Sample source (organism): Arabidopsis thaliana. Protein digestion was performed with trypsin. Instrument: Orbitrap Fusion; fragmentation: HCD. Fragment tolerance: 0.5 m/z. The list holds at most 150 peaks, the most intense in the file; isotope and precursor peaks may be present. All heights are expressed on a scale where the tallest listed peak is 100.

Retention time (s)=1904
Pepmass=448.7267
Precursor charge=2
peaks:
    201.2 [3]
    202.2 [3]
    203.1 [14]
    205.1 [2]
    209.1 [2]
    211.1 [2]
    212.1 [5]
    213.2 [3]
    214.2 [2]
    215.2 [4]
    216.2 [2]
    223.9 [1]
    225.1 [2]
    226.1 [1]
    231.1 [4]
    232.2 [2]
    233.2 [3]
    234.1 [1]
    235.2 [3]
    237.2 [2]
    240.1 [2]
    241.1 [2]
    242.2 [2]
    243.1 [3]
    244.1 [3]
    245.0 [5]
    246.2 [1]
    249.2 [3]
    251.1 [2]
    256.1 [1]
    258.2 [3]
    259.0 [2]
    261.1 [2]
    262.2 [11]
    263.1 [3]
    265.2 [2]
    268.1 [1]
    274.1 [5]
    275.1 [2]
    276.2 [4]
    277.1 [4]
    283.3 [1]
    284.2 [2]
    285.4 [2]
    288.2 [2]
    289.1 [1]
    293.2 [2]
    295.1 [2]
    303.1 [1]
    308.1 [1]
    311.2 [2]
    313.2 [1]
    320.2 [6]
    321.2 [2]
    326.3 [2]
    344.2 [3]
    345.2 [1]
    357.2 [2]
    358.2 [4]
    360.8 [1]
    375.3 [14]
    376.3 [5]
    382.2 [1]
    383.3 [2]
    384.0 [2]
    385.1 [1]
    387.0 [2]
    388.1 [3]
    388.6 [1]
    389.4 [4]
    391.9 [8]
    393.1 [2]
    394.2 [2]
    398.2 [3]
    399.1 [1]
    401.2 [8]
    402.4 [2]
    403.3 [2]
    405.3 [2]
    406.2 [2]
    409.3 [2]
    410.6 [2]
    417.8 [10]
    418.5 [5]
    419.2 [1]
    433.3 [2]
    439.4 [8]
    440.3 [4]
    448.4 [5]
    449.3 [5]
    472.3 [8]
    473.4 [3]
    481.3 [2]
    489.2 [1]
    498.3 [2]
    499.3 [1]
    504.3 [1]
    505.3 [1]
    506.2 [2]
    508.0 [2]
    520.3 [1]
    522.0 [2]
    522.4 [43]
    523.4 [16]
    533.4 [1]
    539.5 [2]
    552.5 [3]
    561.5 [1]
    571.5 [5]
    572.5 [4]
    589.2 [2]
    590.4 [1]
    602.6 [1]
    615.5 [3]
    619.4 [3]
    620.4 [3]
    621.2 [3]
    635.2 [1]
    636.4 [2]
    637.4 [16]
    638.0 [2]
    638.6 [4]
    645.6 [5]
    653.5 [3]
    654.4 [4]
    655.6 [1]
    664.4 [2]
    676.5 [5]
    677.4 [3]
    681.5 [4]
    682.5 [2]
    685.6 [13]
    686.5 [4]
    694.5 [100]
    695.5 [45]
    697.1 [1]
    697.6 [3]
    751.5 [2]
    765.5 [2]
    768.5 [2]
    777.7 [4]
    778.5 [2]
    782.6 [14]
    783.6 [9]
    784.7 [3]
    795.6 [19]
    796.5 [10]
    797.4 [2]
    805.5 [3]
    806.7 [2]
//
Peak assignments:
262.2 y2+ +SR
522.4 y4+ +FI
637.4 y5+ +D
694.5 y6+ +G
795.6 y7+ +T
203.1 b2+ +TT
676.5 y6-H2O+
242.2 b3-H2O+
375.3 y3+ or b4+
523.4 y4+ M+1
695.5 y6+ M+1
796.5 y7+ M+1
Assignment: TTGDFISR 99%
PTMs: none | Molecular formula: C38H61N11O14 | Theoretical neutral mass: 895.4399 Da | Measured neutral mass: 895.439 Da | Residues whose order the peaks leave open: F5-I6, S7-R8